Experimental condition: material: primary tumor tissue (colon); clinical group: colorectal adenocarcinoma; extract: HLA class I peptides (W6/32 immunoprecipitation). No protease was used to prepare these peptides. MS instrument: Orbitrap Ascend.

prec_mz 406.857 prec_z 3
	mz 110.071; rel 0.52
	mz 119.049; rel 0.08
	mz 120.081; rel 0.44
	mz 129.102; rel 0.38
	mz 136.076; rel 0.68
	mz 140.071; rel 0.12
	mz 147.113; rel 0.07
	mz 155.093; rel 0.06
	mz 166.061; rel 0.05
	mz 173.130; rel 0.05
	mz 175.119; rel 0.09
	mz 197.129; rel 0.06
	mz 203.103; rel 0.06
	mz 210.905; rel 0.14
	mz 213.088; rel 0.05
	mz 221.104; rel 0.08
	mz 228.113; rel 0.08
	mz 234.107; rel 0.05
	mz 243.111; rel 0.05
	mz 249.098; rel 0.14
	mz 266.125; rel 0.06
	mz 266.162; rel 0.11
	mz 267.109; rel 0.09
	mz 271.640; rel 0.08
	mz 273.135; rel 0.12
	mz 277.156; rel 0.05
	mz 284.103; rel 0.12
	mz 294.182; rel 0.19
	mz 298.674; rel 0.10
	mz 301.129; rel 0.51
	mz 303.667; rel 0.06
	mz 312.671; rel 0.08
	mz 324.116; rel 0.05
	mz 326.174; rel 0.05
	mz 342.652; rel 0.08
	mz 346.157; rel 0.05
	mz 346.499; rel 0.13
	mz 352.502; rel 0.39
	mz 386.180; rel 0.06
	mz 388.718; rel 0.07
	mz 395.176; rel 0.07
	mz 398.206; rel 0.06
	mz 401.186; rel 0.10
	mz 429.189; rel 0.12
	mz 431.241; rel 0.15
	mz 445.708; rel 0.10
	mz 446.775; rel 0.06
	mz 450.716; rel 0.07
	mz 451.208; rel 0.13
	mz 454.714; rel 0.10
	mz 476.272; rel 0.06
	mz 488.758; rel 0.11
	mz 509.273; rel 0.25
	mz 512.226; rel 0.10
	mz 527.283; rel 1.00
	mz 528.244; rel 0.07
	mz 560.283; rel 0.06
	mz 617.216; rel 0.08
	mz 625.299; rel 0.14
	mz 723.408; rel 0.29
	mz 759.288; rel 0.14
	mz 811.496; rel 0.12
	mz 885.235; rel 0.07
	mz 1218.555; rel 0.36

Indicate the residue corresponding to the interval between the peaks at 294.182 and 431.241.
Observed difference: 137.059. Matching residue: histidine (H). Residue mass: 137.059.

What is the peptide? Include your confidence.
YHQTEEHKF
ID confidence: 99%
Alternative assignments: none in contention

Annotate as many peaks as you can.
y2 294.182, y3 431.241, y4 560.283, y8++ 528.244, y8+++ 352.502, b2 301.129, b3 429.189, y2-NH3 277.156, y4-H2O++ 271.640, y7-H2O++ 450.716, y7-NH3++ 451.208, b4-H2O 512.226, a2 273.135, precursor 1218.555, immonium H 110.071, immonium F 120.081, immonium Y 136.076